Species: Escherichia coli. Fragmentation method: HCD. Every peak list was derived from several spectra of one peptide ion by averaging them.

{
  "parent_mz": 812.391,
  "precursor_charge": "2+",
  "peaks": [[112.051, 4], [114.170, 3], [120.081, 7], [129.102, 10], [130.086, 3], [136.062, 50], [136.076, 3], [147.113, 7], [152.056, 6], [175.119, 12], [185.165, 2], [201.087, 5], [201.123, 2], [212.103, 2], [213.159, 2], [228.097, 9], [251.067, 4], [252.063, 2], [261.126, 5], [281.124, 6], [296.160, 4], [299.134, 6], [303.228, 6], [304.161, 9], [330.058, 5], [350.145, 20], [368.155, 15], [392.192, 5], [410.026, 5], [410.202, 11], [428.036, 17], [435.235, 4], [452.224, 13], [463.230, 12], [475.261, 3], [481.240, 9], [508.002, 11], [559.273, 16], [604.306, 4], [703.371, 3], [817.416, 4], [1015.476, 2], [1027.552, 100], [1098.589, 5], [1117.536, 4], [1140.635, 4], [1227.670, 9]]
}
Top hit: S[Phospho]SAASIPLNVEAQTR
Probability correct: 70%
Lower-ranked matches: SS[Phospho]AASIPLNVEAQTR (30%)
Localization is not certain.
Protein: L-cystine transporter TcyP (tcyP, P77529)
Residues: 308-322
Taxon: Escherichia coli
Ion assignments (top candidate):
y9	1027.552
y1	175.119
y11	1227.670
b3-H3PO4	228.097
b4-H3PO4	299.134
y7	817.416
y10	1140.635
y5	604.306
y4	475.261
y6	703.371